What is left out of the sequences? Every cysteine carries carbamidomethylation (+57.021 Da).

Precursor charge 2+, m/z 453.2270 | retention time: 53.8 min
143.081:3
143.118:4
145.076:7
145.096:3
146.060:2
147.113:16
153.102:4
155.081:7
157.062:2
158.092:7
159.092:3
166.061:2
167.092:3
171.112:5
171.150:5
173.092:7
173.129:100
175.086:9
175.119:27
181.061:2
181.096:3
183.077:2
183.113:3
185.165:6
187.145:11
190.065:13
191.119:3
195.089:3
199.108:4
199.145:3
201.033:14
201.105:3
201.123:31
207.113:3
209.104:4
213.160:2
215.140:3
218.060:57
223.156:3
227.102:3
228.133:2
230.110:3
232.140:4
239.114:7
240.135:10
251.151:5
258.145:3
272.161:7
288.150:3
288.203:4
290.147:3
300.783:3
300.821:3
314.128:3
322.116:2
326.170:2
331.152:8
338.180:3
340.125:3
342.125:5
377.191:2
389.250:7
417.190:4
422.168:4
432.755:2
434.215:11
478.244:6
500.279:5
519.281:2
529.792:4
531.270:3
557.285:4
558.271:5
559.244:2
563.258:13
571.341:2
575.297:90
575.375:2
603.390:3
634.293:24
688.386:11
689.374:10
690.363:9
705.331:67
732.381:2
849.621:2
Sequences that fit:
1. SLAAEW(+15.99)GR - 90%
Molecular formula: C39H60N12O13
Calculated monoisotopic mass: 904.4403 Da
Error: -0.9 ppm
Share of listed intensity explained: 39%
Bonds covered: 6 of 7
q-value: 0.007
Precursor neutral mass: 904.439 Da
Residues whose order the peaks leave open: S1-L2
Explained peaks: a2 = 173.129, y6 = 705.331, b2 = 201.123, y1 = 175.119, y5 = 634.293, y4 = 563.258, y3 = 434.215, y1-NH3 = 158.092, b3 = 272.161, y2 = 232.140, y3-NH3 = 417.190, Imm-W = 159.092, b2-H2O = 183.113

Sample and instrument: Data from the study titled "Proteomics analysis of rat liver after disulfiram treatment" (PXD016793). The sample was prepared from Rattus norvegicus. Experimental condition: strain: Sprague-Dawley; material: liver; treatment: disulfiram; dose: 100 mg/kg body weight; medium: standard diet; time: 12 weeks. Digest: trypsin. Mass spectrometer: Q Exactive. Fragmentation method: HCD.